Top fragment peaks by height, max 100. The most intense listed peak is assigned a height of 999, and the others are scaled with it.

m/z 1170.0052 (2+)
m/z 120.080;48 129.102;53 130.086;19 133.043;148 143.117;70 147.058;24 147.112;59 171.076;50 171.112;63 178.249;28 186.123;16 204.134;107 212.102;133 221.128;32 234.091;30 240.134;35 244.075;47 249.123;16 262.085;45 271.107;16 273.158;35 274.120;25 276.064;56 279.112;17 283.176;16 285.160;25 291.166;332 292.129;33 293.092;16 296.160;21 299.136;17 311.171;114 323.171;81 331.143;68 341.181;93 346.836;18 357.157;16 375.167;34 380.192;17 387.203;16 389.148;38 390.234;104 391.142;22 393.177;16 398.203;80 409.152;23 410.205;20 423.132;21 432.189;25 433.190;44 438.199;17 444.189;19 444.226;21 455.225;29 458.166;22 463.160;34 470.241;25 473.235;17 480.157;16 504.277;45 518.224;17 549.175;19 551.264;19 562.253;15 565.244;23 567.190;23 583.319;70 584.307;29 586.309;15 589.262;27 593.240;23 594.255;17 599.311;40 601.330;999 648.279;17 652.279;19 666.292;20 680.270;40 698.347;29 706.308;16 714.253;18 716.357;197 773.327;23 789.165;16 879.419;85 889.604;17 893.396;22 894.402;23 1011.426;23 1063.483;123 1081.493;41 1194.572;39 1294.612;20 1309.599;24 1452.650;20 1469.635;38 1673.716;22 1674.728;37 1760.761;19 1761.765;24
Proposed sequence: GLC[+57.0215]TFSGFC[+57.0215]DLW[+15.9949]YDPNVSGK (fairly high)
Theoretical neutral mass: 2338.0035 Da; Intensity explained: 76%; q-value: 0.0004; Neutral mass: 2337.996 Da
Matched peaks:
| m/z | ion |
|---|---|
| 601.330 | y6 |
| 291.166 | y3 |
| 716.357 | y7 |
| 133.043 | immonium C(cam) |
| 212.102 | internal-PN |
| 1063.483 | y9-H2O |
| 311.171 | internal-PNV |
| 204.134 | y2 |
| 390.234 | y4 |
| 879.419 | y8 |
| 398.203 | internal-PNVS |
| 583.319 | y6-H2O |
| 143.117 | a2 |
| 331.143 | b3 |
| 171.112 | b2 |
| 147.112 | y1 |
| 276.064 | internal-C[+57.0215]D |
| 129.102 | y1-H2O |
| 120.080 | immonium F |
| 244.075 | internal-C[+57.0215]T-H2O |
| 262.085 | internal-C[+57.0215]T |
| 504.277 | y5 |
| 1081.493 | y9 |
| 1194.572 | y10 |
| 1469.635 | y12 |
| 389.148 | internal-C[+57.0215]DL |
| 1674.728 | y14+i |
| 273.158 | y3-H2O |
| 375.167 | internal-LC[+57.0215]T |
| 292.129 | internal-FSG |
| 221.128 | internal-TF-CO |
| 234.091 | internal-C[+57.0215]T-CO |
| 584.307 | y6-NH3 |
| 698.347 | y7-H2O |
| 455.225 | internal-PNVSG |
| 432.189 | b4 |
| 274.120 | internal-LC[+57.0215] |
| 1309.599 | y11 |
| 1761.765 | y15+i |
| 409.152 | internal-C[+57.0215]TF |
| 1673.716 | y14 |
| 391.142 | internal-C[+57.0215]TF-H2O |
| 423.132 | internal-FC[+57.0215]D |
| 666.292 | b6 |
| 1760.761 | y15 |
| 130.086 | y1-NH3 |
| 594.255 | internal-DLW[+15.9949]Y |
| 648.279 | b6-H2O |
| 249.123 | internal-TF |
| 393.177 | internal-TFSG |
| 186.123 | y2-H2O |
| 357.157 | internal-LC[+57.0215]T-H2O |
| 480.157 | internal-GFC[+57.0215]D |

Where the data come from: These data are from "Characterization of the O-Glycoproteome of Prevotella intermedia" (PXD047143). Sample: Prevotella intermedia ATCC 25611 = DSM 20706. Sample details: strain: ATCC 25611. Digestion enzyme: trypsin. Acquired on Orbitrap Fusion Lumos.